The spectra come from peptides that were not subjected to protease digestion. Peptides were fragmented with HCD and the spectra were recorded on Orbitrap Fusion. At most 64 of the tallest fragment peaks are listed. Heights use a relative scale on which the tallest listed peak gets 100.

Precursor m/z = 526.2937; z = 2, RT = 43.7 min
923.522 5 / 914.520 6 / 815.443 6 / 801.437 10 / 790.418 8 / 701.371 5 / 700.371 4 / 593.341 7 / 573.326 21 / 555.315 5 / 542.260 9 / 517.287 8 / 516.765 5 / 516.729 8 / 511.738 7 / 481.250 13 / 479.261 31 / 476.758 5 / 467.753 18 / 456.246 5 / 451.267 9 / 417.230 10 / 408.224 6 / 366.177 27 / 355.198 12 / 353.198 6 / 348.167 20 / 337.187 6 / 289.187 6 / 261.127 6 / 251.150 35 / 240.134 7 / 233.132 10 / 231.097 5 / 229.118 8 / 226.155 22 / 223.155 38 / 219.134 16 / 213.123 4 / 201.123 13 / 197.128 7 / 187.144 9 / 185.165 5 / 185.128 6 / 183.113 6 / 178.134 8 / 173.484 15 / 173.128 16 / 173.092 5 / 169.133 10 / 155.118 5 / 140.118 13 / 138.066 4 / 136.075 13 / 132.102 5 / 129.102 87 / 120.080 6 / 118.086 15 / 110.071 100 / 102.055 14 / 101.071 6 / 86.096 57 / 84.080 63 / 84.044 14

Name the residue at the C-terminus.
Valine (V).

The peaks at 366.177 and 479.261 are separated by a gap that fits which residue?
A residue mass of 113.084, that of leucine or isoleucine (L/I), matches the observed gap of 113.084.

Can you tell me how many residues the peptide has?
It has 9 residues.

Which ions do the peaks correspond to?
y1 = 118.086; y2 = 219.134; y5 = 573.326; y7 = 801.437; y8 = 914.520; b2 = 251.150; b3 = 366.177; b4 = 479.261; b4 2+ = 240.134; b7 2+ = 417.230; b8 2+ = 467.753; y2-H2O = 201.123; y5-H2O = 555.315; b3-H2O = 348.167; b7-H2O = 815.443; b7-H2O 2+ = 408.224; a2 = 223.155; a4 = 451.267; precursor-H2O 2+ = 517.287; PK internal = 226.155; LD internal = 229.118; ET internal = 231.097; PKE-H2O internal = 337.187; PKE internal = 355.198; PKET internal = 456.246; Imm-E-H2O = 84.044; Imm-K-NH3 = 84.080; Imm-L/I = 86.096; Imm-E = 102.055; Imm-H = 110.071

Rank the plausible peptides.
{"HLDIPKETV": "99%"}

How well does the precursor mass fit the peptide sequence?
The calculated m/z is 526.2928, so the error is +1.8 ppm.

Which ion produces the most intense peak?
m/z 110.071: Imm-H, the immonium ion of histidine.

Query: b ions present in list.
b2, b3, b4, b7 and b8.

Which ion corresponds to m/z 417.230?
The peak at m/z 417.230 is b7 2+: the first 7 residues (HLDIPKE), charge 2+.